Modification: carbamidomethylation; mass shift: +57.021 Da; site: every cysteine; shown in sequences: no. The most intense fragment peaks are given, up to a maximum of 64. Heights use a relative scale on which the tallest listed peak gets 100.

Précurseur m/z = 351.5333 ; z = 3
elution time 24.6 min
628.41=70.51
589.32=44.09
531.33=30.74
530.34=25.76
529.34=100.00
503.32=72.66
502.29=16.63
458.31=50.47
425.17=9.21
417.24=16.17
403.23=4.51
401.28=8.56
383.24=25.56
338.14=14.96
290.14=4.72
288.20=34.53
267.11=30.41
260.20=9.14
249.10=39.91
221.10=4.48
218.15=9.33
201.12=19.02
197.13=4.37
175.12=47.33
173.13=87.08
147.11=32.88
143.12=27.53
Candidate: SAEHVAGLLR
Confidence: 0.99
Modifications: none
Elemental formula: C45H77N15O14
Calculated monoisotopic mass: 1051.5774 Da
Mass error: +0.6 ppm
Backbone bonds with an ion: 7 of 9
Neutral mass: 1051.578 Da
Fragment matches:
175.12,y1
288.20,y2
401.28,y3
458.31,y4
529.34,y5
628.41,y6
383.24,y7(2+)
425.17,b4
249.10,EH-H2O internal
267.11,EH internal
338.14,AEH internal

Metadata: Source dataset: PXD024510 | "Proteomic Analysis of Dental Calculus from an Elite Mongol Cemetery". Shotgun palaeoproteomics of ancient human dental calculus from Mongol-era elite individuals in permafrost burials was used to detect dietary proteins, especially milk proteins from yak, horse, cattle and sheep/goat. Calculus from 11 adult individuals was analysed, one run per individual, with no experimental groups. enzyme=trypsin.